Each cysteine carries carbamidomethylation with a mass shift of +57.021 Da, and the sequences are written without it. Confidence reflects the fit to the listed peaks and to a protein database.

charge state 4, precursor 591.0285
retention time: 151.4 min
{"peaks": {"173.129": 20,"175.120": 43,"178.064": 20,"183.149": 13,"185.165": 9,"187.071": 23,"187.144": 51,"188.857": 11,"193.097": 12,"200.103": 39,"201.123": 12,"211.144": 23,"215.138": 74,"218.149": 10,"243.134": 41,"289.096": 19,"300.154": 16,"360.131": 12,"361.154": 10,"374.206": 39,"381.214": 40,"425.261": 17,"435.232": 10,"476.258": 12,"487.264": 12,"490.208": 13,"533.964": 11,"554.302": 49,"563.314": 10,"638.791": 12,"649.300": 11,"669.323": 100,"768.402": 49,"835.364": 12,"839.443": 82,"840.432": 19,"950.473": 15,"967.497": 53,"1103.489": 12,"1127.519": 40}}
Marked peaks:
173.129 → int(SL-CO)
175.120 → y1+
187.071 → int(EG)
200.103 → int(AQ)
201.123 → int(SL)
215.138 → a2+
243.134 → b2+
289.096 → int(CQ)
300.154 → b3+
360.131 → int(CQA)
361.154 → int(SLC)
425.261 → y3+
554.302 → y4+
649.300 → b5+
669.323 → y5+
768.402 → y6+
835.364 → b7+
839.443 → y7+
950.473 → y8-NH3+
967.497 → y8+
1103.489 → b10-H2O+
1127.519 → y9+
Peptide call: LEGYWGEAQSLCQAVDEHLR, very high
Monoisotopic mass: 2360.0855 Da
Explained intensity: 70%
Bond coverage: 12 of 19
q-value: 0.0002
Order not fixed by the main ion series: L1-E2, Y4-W5, G6-E7, A8-L11, H18-L19

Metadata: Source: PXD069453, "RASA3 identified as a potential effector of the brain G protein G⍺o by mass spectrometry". The sample derives from Mus musculus. Recorded for this sample: material: whole brain lysate immunoprecipitate; treatment: control IgG IP; extract: gel plug in-gel tryptic digest. enzyme=trypsin. The peptide ions were fragmented by HCD; the mass spectrometer was Q Exactive Plus.